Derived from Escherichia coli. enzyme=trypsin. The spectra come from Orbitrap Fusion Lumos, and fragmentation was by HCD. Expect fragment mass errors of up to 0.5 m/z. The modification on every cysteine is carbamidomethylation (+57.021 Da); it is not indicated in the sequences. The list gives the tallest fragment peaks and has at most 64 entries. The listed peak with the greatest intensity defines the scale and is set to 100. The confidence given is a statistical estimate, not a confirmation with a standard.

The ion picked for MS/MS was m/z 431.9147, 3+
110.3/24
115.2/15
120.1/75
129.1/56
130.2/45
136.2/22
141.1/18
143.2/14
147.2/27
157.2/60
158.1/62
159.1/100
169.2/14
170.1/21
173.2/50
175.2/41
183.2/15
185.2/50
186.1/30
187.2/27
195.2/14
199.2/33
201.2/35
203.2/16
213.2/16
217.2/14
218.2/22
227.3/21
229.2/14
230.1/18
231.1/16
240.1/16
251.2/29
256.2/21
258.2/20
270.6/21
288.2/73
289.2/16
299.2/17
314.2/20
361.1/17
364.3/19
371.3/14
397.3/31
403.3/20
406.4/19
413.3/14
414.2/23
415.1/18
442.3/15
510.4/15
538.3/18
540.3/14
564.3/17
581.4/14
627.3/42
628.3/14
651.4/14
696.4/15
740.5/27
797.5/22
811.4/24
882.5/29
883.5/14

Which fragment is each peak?
* 175.2 = y1 +R
* 288.2 = y2 +L
* 403.3 = y3 +D
* 540.3 = y4 +H
* 627.3 = y5 +S
* 314.2 = y5^2
* 740.5 = y6 +L
* 811.4 = y7 +A
* 406.4 = y7^2
* 882.5 = y8 +A
* 299.2 = b3 +NAL
* 157.2 = y1-H2O
* 158.1 = a2
* 628.3 = y5+i
* 883.5 = y8+i

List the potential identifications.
{"NALLAALSHDLR": "very high, 99%"}

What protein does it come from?
Sensor protein KdpD (kdpD, P21865), residues 665 to 676.

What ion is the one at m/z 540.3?
The peak at m/z 540.3 is the ion y4, which here means the last 4 residues (HDLR), charge 1+.

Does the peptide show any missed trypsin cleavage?
Missed cleavages: none.

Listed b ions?
b3.